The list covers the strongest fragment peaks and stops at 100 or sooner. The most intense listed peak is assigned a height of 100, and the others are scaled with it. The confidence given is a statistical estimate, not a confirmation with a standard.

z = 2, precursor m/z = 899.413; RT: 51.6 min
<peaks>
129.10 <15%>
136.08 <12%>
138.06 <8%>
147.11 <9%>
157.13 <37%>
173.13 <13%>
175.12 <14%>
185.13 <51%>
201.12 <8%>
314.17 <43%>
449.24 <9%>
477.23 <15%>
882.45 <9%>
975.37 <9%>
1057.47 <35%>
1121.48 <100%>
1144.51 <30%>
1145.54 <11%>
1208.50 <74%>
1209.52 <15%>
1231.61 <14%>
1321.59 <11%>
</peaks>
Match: ALEYLSPSNDDVM(+15.99)AEK
How sure: highly likely, 90%
Molecular formula: C76H120N18O30S; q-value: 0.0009; Protein match: peptidylprolyl isomerase (100679156, A0A7M7H695); Residues: 204-219; Observed mass: 1796.811 Da; Order taken from the database: A1-L2, P7-E15
Labelled peaks:
1121.48: y10
1208.50: y11
185.13: b2
314.17: b3
157.13: a2
1144.51: y11-64
477.23: b4
129.10: y1-18
173.13: internal LS-28
136.08: immonium Y
1321.59: y12
449.24: a4
147.11: y1
201.12: internal LS

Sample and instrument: The specimen is from Nasonia vitripennis. Enzyme: trypsin. What were the spectra measured on? Q Exactive HF.